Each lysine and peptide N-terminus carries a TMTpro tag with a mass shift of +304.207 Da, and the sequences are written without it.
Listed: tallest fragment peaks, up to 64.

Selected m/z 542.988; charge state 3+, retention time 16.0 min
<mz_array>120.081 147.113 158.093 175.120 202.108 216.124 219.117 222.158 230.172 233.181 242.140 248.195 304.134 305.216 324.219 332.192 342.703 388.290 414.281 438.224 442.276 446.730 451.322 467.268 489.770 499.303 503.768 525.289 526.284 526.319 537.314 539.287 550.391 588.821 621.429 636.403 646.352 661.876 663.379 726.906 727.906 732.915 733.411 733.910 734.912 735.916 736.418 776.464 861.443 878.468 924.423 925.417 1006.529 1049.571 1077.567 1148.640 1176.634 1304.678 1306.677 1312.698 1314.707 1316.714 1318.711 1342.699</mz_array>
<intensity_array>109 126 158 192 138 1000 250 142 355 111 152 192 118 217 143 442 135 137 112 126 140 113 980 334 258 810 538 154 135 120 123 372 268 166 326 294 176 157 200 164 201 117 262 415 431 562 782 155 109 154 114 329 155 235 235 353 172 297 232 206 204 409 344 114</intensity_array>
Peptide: RSDSQQAVK (confidence 99%)
Formula: C56[13C]14H121N17[15N]4O22 | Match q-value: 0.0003 | Species: Mus musculus | Stretches of unproven order: R1-D3, S4-Q5
Interpreted peaks: tag ion 305.216, b3^2 332.192, y1 451.322, b6^2 503.768, prec-NH3^3 537.314, b7^2 539.287, y2 550.391, b8^2 588.821, y3 621.429, b3-NH3 646.352, b3 663.379, b5-NH3 861.443, b5 878.468, b6 1006.529, a7 1049.571, b7 1077.567, a8 1148.640, b8 1176.634

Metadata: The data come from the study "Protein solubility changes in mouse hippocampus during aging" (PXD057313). The sample under study is from Mus musculus. Sample details: run type: fraction series; material: hippocampus; fraction: 40. The digestion used trypsin. Instrument = Orbitrap Exploris 480; fragmentation = HCD.